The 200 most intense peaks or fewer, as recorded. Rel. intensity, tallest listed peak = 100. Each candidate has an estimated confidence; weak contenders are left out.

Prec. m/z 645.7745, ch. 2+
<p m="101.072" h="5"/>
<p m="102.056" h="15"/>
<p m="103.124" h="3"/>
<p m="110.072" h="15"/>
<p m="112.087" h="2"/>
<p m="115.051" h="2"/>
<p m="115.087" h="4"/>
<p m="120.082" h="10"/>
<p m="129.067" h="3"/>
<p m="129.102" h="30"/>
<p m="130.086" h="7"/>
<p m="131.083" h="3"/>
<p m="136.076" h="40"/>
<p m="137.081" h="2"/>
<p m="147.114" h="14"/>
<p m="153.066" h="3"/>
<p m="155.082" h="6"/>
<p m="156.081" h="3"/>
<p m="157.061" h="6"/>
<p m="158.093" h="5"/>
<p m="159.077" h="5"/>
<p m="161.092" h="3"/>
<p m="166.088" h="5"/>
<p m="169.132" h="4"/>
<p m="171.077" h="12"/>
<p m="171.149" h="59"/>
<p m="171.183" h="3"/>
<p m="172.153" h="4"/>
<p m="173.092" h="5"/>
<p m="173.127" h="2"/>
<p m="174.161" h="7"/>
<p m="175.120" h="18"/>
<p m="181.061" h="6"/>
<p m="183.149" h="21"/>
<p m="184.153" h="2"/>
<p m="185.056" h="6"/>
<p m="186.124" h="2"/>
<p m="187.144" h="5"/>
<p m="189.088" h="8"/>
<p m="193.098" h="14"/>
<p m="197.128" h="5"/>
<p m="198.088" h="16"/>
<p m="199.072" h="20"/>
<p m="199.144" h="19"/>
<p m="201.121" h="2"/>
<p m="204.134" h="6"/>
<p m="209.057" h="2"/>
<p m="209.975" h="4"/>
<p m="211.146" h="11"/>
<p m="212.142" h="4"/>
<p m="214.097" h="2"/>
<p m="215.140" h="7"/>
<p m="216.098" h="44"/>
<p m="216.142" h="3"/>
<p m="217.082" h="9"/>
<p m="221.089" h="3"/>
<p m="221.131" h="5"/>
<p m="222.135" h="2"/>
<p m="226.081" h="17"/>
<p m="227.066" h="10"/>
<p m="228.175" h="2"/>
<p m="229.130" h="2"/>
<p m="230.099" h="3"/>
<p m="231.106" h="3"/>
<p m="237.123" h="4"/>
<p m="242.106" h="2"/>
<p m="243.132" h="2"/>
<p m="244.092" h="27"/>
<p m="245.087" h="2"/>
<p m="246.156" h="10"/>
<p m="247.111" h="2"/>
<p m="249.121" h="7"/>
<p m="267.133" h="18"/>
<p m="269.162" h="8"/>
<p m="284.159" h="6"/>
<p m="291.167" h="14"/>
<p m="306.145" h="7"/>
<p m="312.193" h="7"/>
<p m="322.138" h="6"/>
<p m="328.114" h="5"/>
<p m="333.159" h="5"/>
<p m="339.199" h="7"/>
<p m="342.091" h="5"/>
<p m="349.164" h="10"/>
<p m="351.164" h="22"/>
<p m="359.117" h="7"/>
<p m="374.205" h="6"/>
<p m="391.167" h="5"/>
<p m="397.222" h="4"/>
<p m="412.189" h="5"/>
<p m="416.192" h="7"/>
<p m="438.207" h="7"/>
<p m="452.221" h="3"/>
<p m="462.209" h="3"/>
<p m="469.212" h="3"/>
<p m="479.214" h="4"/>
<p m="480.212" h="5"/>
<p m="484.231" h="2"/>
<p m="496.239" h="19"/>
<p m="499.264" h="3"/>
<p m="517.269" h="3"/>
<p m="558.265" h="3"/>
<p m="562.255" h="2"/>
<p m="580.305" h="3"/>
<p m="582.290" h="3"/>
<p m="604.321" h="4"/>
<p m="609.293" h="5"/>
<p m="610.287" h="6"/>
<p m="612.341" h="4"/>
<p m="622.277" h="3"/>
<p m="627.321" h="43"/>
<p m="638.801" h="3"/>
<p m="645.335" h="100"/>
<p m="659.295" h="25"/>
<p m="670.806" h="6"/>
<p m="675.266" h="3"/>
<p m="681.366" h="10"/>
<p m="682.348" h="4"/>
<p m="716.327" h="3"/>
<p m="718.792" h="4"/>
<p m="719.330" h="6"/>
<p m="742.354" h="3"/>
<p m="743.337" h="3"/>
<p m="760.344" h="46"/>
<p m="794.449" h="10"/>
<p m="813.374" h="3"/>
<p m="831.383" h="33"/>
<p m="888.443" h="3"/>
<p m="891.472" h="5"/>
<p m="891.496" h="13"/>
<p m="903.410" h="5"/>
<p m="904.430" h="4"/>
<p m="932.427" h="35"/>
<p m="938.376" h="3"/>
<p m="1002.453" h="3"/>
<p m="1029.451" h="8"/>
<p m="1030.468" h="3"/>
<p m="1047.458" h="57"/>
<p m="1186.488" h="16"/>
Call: NEDTATYFCAR
Probability correct: 99%
Other contenders: none
PTMs: none; Mass error: -0.2 ppm; Matched intensity: 35%; Bonds covered: 9 of 10; Order not shown by the fragments: N1-E2
Peak labels:
mz,ion
102.056,imm(E)
112.087,imm(R-NH3)
120.082,imm(F)
136.076,imm(Y)
137.081,imm(Y) 13C
158.093,y1-NH3
175.120,y1
216.098,a2
226.081,b2-H2O
227.066,b2-NH3
229.130,y2-NH3
244.092,b2
246.156,y2
342.091,b3-NH3
349.164,y3
359.117,b3
412.189,int. TYF
416.192,y7²⁺
479.214,y4-NH3
496.239,y4
659.295,y5
760.344,y6
813.374,y7-H2O
831.383,y7
932.427,y8
1029.451,y9-H2O
1047.458,y9

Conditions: Sampled organism(s): Rattus norvegicus. Protein digestion was performed with trypsin. These spectra were measured on Q Exactive HF-X. Where isotope peaks gave a fragment's charge, it was converted to its singly charged m/z.